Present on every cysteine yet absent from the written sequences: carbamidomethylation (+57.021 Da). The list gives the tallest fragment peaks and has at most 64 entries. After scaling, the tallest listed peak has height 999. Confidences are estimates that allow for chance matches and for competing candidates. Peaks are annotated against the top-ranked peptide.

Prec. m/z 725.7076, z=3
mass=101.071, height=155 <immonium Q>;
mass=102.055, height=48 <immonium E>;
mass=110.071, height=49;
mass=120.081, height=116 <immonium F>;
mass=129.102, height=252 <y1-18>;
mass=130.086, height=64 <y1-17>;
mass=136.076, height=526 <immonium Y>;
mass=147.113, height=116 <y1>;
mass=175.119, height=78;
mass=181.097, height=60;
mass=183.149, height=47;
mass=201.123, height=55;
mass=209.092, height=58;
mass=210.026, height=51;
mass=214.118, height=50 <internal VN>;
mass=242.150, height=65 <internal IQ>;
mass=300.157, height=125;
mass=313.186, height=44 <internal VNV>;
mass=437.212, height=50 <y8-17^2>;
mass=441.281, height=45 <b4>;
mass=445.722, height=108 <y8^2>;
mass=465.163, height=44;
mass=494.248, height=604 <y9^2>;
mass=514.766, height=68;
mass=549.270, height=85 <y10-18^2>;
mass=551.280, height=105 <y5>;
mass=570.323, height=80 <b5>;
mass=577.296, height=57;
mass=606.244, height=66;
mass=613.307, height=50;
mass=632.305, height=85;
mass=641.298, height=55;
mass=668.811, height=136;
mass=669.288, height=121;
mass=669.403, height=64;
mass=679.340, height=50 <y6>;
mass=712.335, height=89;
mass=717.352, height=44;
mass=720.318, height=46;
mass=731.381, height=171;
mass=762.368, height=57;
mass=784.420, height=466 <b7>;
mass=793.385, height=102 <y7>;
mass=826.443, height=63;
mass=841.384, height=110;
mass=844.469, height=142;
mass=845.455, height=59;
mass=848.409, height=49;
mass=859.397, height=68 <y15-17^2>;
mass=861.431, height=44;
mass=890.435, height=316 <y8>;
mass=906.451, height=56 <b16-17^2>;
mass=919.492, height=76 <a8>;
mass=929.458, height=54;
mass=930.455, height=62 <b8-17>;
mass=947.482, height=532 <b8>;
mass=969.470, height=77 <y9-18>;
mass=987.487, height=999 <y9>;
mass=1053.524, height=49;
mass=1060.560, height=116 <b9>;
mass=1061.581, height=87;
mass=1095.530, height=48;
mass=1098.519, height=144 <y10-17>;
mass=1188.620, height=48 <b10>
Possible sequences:
1. KVNVEVDYIQPPNQGFAEK (99%)
Chemical formula: C98H151N25O31
Mass error: +0.1 ppm
Precursor neutral mass: 2174.101 Da

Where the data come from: This sample is of Dreissena rostriformis bugensis origin. Quagga mussels (Dreissena bugensis) were exposed for nine days to microplastic particles of polyamide, polyethylene terephthalate, polystyrene or polylactic acid, or to ground mussel shell as a natural particle control. Behaviour, antioxidant enzyme activity and the digestive gland proteome were compared between exposure groups. Recorded for this sample: material: digestive gland. Peptides were produced with trypsin as the protease. Data acquired on Q Exactive HF-X.